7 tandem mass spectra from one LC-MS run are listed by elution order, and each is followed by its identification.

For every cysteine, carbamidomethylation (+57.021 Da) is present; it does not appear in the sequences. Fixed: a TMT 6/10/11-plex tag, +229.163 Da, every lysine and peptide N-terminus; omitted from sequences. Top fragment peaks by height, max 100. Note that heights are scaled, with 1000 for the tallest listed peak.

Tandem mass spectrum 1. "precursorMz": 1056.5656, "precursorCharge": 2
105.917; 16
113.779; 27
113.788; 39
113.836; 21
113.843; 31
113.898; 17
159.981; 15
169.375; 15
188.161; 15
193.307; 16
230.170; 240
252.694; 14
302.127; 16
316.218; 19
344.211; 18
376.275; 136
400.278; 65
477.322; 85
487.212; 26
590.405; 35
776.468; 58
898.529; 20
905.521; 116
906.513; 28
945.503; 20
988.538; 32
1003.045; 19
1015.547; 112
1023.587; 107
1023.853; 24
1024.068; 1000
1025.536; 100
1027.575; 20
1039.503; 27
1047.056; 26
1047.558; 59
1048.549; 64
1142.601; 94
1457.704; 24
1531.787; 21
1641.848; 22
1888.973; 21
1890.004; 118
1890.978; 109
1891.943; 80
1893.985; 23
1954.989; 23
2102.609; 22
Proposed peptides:
  NM[+15.9949]NKEDEGEITK isolated at M+1 [very likely]
Mods: oxidation on M2
Cleavages seen: 5 of 11
Source protein: Tenascin (TNC, P24821)
Taxon: Homo sapiens
Precursor neutral mass: 2111.117 Da (M+1 peak)
Peak assignments:
| m/z | ion |
|---|---|
| 376.275 | y1 |
| 477.322 | y2 |
| 590.405 | y3 |
| 776.468 | y5 |
| 344.211 | b1 |
| 316.218 | a1 |
| 1024.068 | parent-CH4SO 2+ |
| 1047.056 | parent-H2O 2+ |
| 1047.558 | parent-NH3 2+ |
| 230.170 | tag ion |

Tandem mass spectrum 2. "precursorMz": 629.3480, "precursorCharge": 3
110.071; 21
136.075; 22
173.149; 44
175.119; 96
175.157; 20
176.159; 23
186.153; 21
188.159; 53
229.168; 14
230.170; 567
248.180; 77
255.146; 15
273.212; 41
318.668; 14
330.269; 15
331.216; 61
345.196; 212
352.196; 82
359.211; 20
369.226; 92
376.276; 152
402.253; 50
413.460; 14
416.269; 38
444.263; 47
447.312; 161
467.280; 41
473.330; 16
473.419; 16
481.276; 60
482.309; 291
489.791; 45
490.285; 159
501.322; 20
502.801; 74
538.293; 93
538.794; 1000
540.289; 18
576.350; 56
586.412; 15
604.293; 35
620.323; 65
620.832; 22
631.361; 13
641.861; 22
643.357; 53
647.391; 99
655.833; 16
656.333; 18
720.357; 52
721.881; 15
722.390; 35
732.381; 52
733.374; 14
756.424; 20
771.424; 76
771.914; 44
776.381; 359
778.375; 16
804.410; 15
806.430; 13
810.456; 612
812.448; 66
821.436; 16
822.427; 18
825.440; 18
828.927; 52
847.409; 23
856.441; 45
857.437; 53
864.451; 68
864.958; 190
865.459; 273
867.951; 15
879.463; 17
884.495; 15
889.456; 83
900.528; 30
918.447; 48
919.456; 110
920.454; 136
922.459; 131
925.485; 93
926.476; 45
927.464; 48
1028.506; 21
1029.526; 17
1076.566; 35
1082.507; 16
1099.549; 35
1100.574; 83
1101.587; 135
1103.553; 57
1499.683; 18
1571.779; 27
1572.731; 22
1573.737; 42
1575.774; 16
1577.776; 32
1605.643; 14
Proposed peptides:
  DVCKN[+0.9840]YAEAK [near certain]
Mods: deamidation on N5
Cleavages seen: 9 of 9
Source protein: Albumin (ALB, P02768)
Taxon: Homo sapiens
Precursor neutral mass: 1885.022 Da
Peak assignments:
| m/z | ion |
|---|---|
| 376.276 | y1 |
| 447.312 | y2 |
| 576.350 | y3 |
| 647.391 | y4 |
| 810.456 | y5 |
| 925.485 | y6 |
| 641.861 | y7 2+ |
| 721.881 | y8 2+ |
| 771.424 | y9 2+ |
| 345.196 | b1 |
| 444.263 | b2 |
| 604.293 | b3 |
| 481.276 | b4 2+ |
| 1076.566 | b5 |
| 538.794 | b5 2+ |
| 620.323 | b6 2+ |
| 655.833 | b7 2+ |
| 720.357 | b8 2+ |
| 416.269 | a2 |
| 136.075 | imm. Y |
| 230.170 | tag ion |
| 656.333 | b7 2+ M+1 |

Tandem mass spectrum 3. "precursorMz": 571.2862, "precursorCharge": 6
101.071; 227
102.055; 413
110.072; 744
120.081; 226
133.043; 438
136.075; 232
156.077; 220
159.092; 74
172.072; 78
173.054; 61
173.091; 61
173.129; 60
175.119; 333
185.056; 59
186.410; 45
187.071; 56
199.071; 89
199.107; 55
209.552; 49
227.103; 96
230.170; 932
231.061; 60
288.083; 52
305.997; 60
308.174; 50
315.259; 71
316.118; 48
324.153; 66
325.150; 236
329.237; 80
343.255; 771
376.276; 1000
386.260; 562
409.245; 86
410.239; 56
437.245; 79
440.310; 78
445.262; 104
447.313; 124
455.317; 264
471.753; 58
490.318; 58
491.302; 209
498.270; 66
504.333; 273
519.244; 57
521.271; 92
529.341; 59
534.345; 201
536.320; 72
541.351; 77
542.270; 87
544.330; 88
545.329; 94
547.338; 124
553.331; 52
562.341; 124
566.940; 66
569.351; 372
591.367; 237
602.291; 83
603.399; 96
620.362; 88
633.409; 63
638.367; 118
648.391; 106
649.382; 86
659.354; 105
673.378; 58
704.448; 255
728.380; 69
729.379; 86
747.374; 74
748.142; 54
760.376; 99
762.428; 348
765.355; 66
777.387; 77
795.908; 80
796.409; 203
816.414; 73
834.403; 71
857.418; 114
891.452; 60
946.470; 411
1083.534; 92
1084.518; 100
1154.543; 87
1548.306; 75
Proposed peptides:
  LPECEADDGCPKPPEIAHGYVEHSVR isolated at M+2 [very likely]
Mods: only the fixed ones
Cleavages seen: 10 of 25
Source protein: Haptoglobin (HP, P00738)
Taxon: Homo sapiens
Precursor neutral mass: 3421.674 Da (M+2 peak)
Peak assignments:
| m/z | ion |
|---|---|
| 175.119 | y1 |
| 498.270 | y4 |
| 946.470 | y8 |
| 1083.534 | y9 |
| 542.270 | y9 2+ |
| 747.374 | y13 2+ |
| 795.908 | y14 2+ |
| 343.255 | b1 |
| 440.310 | b2 |
| 569.351 | b3 |
| 729.379 | b4 |
| 315.259 | a1 |
| 541.351 | a3 |
| 288.083 | internal DDG |
| 324.153 | internal PPE |
| 102.055 | imm. E |
| 110.072 | imm. H |
| 133.043 | imm. C(cam) |
| 136.075 | imm. Y |
| 230.170 | tag ion |
| 796.409 | y14 2+ M+1 |

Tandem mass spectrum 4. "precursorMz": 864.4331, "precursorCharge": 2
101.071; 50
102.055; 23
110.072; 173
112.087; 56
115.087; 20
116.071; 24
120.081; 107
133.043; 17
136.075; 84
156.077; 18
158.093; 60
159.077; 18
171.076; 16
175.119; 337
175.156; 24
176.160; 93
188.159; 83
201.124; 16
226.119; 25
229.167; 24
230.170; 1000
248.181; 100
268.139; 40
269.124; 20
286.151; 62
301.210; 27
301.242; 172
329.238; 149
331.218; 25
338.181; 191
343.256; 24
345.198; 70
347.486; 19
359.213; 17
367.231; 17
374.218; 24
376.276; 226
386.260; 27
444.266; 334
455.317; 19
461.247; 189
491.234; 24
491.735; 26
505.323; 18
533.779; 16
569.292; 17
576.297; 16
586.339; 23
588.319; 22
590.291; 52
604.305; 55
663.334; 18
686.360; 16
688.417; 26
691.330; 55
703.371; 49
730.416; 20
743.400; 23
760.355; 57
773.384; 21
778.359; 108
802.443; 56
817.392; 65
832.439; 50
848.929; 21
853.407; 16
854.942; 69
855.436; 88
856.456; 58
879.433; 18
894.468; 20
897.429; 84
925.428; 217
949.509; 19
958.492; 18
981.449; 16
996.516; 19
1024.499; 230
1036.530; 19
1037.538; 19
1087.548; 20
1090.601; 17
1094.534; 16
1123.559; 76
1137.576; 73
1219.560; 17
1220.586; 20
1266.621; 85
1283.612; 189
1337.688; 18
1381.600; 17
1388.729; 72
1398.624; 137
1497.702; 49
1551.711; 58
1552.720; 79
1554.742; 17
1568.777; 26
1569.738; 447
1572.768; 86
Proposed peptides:
  VDCSSFVIESAQR isolated at M+1 [near certain]
Mods: only the fixed ones
Cleavages seen: 11 of 12
Source protein: Myosin-binding protein C, fast-type (MYBPC2, Q14324)
Taxon: Homo sapiens
Precursor neutral mass: 1726.852 Da (M+1 peak)
Peak assignments:
| m/z | ion |
|---|---|
| 175.119 | y1 |
| 374.218 | y3 |
| 461.247 | y4 |
| 590.291 | y5 |
| 703.371 | y6 |
| 802.443 | y7 |
| 949.509 | y8 |
| 1036.530 | y9 |
| 1123.559 | y10 |
| 1283.612 | y11 |
| 1398.624 | y12 |
| 329.238 | b1 |
| 444.266 | b2 |
| 604.305 | b3 |
| 691.330 | b4 |
| 778.359 | b5 |
| 925.428 | b6 |
| 1024.499 | b7 |
| 1137.576 | b8 |
| 1266.621 | b9 |
| 158.093 | y1-NH3 |
| 286.151 | y2-NH3 |
| 1381.600 | y12-NH3 |
| 760.355 | b5-H2O |
| 301.242 | a1 |
| 576.297 | a3 |
| 663.334 | a4 |
| 897.429 | a6 |
| 854.942 | parent-H2O 2+ |
| 159.077 | internal SA |
| 101.071 | imm. Q |
| 102.055 | imm. E |
| 112.087 | imm. R-NH3 |
| 120.081 | imm. F |
| 133.043 | imm. C(cam) |
| 230.170 | tag ion |
| 855.436 | parent-H2O 2+ M+1 |
| 1037.538 | y9 M+1 |

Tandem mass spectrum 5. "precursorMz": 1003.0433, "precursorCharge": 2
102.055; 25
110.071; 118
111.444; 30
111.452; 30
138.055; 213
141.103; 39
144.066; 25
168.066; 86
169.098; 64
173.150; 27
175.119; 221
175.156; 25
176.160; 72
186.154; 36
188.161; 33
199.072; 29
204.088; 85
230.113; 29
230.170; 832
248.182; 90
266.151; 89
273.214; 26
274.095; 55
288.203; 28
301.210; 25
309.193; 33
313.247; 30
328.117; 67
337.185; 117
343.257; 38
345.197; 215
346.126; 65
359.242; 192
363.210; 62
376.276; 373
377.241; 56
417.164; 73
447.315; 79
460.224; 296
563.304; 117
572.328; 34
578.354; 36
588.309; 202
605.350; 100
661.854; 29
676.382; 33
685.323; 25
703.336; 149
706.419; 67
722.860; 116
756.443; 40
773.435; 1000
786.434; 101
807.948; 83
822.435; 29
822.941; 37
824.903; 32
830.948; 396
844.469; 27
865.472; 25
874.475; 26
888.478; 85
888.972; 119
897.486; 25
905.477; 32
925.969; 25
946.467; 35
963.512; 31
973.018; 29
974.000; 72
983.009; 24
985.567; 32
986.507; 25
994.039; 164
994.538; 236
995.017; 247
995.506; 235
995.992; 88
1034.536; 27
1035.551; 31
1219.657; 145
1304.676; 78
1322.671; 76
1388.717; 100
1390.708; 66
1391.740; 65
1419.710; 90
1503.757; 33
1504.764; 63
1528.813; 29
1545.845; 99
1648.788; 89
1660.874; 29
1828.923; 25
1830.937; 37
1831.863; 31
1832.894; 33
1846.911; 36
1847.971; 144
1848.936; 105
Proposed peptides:
  DN[+0.9840]GIRPSSLEQMAK [near certain]
Mods: deamidation on N2
Cleavages seen: 7 of 13
Source protein: Trifunctional enzyme subunit beta, mitochondrial (HADHB, P55084)
Taxon: Homo sapiens
Precursor neutral mass: 2004.072 Da
Peak assignments:
| m/z | ion |
|---|---|
| 376.276 | y1 |
| 447.315 | y2 |
| 578.354 | y3 |
| 706.419 | y4 |
| 1219.657 | y9 |
| 773.435 | y12 2+ |
| 1660.874 | y13 |
| 830.948 | y13 2+ |
| 345.197 | b1 |
| 460.224 | b2 |
| 786.434 | b5 |
| 822.435 | y13-NH3 2+ |
| 865.472 | b6-H2O |
| 994.039 | parent-H2O 2+ |
| 994.538 | parent-NH3 2+ |
| 102.055 | imm. E |
| 230.170 | tag ion |
| 822.941 | y13-NH3 2+ M+1 |

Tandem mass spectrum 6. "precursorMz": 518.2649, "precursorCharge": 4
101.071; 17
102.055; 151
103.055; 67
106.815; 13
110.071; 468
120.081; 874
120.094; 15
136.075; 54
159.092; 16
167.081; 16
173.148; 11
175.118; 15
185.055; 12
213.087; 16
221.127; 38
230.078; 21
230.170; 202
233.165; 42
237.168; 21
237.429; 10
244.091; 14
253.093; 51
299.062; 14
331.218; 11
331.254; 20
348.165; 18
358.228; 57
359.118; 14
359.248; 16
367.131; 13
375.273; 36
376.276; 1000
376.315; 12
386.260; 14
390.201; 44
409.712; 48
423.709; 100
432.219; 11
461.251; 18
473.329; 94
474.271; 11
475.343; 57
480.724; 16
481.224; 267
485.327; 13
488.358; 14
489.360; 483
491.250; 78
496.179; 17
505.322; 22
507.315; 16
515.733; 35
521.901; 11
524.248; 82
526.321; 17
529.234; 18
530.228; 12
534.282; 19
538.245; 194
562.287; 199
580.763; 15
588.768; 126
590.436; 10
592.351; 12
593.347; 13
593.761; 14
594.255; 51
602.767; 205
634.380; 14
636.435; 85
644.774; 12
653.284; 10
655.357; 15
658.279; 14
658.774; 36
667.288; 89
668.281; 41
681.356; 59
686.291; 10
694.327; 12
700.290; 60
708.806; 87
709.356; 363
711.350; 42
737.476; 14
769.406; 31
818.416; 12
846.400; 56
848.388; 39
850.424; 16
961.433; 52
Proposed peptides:
  CTAFHDNEETFLK [near certain]
Mods: only the fixed ones
Cleavages seen: 12 of 12
Source protein: Albumin (ALB, P02768)
Taxon: Homo sapiens
Precursor neutral mass: 2069.030 Da
Peak assignments:
| m/z | ion |
|---|---|
| 376.276 | y1 |
| 489.360 | y2 |
| 636.435 | y3 |
| 737.476 | y4 |
| 390.201 | b1 |
| 491.250 | b2 |
| 562.287 | b3 |
| 709.356 | b4 |
| 423.709 | b5 2+ |
| 961.433 | b6 |
| 481.224 | b6 2+ |
| 538.245 | b7 2+ |
| 602.767 | b8 2+ |
| 667.288 | b9 2+ |
| 359.248 | y1-NH3 |
| 529.234 | b7-H2O 2+ |
| 593.761 | b8-H2O 2+ |
| 594.255 | b8-NH3 2+ |
| 658.279 | b9-H2O 2+ |
| 658.774 | b9-NH3 2+ |
| 708.806 | b10-H2O 2+ |
| 681.356 | a4 |
| 230.078 | internal DN |
| 244.091 | internal NE |
| 253.093 | internal HD |
| 359.118 | internal DNE |
| 496.179 | internal HDNE |
| 102.055 | imm. E |
| 110.071 | imm. H |
| 120.081 | imm. F |
| 230.170 | tag ion |

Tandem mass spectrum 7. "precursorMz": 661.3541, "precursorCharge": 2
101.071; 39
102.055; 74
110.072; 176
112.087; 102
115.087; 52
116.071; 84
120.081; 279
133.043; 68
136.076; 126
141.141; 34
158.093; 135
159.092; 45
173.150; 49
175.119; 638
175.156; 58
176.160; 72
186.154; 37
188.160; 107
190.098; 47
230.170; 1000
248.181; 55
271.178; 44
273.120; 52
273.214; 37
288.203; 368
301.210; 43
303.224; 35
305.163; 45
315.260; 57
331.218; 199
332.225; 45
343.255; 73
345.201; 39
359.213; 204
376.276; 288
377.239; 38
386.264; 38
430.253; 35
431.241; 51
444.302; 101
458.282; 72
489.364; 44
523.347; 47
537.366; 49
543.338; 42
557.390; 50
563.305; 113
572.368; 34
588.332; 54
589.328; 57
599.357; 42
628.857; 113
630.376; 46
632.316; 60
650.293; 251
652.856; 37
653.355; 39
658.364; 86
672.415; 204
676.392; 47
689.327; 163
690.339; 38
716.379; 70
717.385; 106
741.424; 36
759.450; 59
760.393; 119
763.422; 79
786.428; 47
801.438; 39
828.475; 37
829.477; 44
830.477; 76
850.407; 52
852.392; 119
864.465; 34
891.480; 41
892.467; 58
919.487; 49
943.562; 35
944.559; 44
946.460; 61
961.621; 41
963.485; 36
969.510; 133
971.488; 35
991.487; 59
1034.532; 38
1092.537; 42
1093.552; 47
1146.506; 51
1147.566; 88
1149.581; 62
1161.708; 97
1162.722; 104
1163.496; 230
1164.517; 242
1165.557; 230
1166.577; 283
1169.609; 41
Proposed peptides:
  TLLDSCLDR [near certain]
Mods: only the fixed ones
Cleavages seen: 7 of 8
Source protein: Cullin-associated NEDD8-dissociated protein 1 (CAND1, Q86VP6)
Taxon: Homo sapiens
Precursor neutral mass: 1320.694 Da
Peak assignments:
| m/z | ion |
|---|---|
| 175.119 | y1 |
| 650.293 | y5 |
| 991.487 | y8 |
| 331.218 | b1 |
| 444.302 | b2 |
| 557.390 | b3 |
| 672.415 | b4 |
| 759.450 | b5 |
| 919.487 | b6 |
| 158.093 | y1-NH3 |
| 273.120 | y2-NH3 |
| 741.424 | b5-H2O |
| 303.224 | a1 |
| 891.480 | a6 |
| 112.087 | imm. R-NH3 |
| 133.043 | imm. C(cam) |
| 230.170 | tag ion |

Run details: The sample was prepared from Homo sapiens. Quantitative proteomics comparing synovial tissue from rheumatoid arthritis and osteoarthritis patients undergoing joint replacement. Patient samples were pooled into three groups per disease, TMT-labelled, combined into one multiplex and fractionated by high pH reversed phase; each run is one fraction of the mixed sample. Sample conditions: run type: fraction series; material: synovial tissue; mixed groups: rheumatoid arthritis pools and osteoarthritis pools; extract: high pH reversed-phase peptide fraction. Peptides were produced with trypsin as the protease. Tandem mass spectra were obtained on Q Exactive by means of HCD fragmentation.